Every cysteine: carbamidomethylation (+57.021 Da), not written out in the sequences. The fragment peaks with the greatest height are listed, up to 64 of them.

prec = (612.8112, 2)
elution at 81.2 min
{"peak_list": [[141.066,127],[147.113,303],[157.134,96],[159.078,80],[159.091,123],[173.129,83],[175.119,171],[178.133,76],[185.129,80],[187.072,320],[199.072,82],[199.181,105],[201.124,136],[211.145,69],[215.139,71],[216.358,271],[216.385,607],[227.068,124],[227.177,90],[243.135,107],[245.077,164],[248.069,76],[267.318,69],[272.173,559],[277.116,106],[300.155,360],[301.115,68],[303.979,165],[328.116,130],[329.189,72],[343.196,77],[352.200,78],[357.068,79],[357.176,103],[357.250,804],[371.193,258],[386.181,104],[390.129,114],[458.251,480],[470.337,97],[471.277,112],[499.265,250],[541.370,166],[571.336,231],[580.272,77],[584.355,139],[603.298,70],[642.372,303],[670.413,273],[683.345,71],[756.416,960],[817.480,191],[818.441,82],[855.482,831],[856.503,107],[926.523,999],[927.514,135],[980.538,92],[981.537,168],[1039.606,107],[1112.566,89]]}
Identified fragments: y_3 = 357.250, y_1 = 147.113, y_6 = 670.413, y_7 = 817.480, y_5 = 541.370, b_2 = 245.077, b_2-H2O = 227.068, b_3-H2O = 390.129, y_4 = 470.337, y_8 = 980.538
Best match: EDYFEAIPLK
Confidence: high
PTMs: none | Matched intensity: 19% | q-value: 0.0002 | Observed mass: 1223.608 Da
Probable co-eluting peptide: GEIAVNALWPR, charge 2, m/z 613.34; its peaks: y_1 = 175.119, b_2 = 187.072, y_2 = 272.173, b_3 = 300.155, b_4 = 371.193, y_3 = 458.251, y_4 = 571.336, y_5 = 642.372, y_6 = 756.416, y_7 = 855.482, y_8 = 926.523, y_9 = 1039.606

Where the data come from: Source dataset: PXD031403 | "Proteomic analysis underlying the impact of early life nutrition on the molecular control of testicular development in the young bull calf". Material from Bos taurus was analysed. Sample conditions: material: testes parenchyma. Digest: trypsin. Instrument: Q Exactive (fragmentation by HCD).